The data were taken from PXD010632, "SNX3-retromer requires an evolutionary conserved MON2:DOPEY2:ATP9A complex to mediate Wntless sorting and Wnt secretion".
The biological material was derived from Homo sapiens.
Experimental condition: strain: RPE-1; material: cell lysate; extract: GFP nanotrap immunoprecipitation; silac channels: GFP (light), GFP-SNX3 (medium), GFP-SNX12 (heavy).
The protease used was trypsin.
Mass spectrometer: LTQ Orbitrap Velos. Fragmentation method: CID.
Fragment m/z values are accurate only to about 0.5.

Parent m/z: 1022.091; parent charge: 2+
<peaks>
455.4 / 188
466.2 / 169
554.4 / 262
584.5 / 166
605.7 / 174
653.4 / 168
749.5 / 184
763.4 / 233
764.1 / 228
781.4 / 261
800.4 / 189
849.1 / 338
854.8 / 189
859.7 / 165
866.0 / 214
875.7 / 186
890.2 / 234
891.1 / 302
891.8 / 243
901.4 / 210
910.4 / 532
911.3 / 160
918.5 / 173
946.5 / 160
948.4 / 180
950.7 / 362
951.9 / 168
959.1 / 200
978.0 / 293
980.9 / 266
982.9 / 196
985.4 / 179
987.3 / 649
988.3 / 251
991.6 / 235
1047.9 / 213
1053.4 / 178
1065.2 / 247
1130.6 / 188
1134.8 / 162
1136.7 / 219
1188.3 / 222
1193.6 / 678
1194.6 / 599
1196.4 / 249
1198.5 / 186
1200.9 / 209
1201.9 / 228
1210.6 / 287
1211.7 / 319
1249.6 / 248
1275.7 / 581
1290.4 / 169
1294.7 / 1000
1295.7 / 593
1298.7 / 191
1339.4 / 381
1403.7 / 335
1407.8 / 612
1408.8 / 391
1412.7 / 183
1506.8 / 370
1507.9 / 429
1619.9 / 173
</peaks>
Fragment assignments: 653.4: y5+ | 781.4: y6+ | 910.4: y7+ | 1136.7: y9+ | 1193.6: y10+ | 1294.7: y11+ | 1407.8: y12+ | 1506.8: y13+ | 1619.9: y14+ | 749.5: b6+ | 763.4: y6-H2O+ | 911.3: y7+ isotope | 1194.6: y10+ isotope | 1295.7: y11+ isotope | 1408.8: y12+ isotope | 1507.9: y13+ isotope
Match: YK[Label:2H(4)]QIVLTGILEQVVNC[Carbamidomethyl]R[Label:13C(6)] [very high, 99%]
Modified residues: a SILAC label on K2, carbamidomethylation on C16 and a heavy SILAC label on R17
Chemical formula: C84[13C]6H149[2H]4N25O26S
Calculated mass: 2042.1592 Da
Share of listed intensity explained: 36%
Protein: Vacuolar protein sorting-associated protein 35 (VPS35, Q96QK1)
Location: 238-254
Species: Homo sapiens